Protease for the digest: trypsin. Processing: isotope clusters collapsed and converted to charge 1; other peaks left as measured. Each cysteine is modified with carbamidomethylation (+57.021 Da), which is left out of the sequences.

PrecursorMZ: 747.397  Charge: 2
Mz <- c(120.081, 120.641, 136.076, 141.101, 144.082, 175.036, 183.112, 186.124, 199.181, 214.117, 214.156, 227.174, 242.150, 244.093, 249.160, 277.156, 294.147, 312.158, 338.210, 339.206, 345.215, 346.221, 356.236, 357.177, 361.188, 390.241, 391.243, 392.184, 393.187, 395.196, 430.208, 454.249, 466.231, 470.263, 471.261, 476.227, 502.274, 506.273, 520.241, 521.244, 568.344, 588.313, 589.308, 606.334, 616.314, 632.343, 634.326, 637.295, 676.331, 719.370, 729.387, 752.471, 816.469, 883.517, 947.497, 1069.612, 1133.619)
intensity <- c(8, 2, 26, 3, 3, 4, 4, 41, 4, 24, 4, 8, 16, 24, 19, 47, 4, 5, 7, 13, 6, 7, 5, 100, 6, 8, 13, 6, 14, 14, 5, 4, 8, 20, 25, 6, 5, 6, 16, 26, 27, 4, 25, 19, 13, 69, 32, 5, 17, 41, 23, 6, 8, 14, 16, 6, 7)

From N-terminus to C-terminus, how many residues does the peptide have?
Number of residues: 13.

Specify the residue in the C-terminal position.
Lysine (K)

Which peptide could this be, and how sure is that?
NVFSVMALPLQM[+15.9949]K (0.99)

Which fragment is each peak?
632.343 y5 | 186.124 a2 | 568.344 y5-CH4SO | 214.117 b2 | 947.497 y8 | 120.081 imm F | 816.469 y7 | 1133.619 y10 | 1069.612 y10-CH4SO | 361.188 b3 | 752.471 y7-CH4SO | 430.208 b4-H2O | 294.147 y2

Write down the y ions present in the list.
y2, y5, y7, y8 and y10.

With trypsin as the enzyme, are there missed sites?
It has none.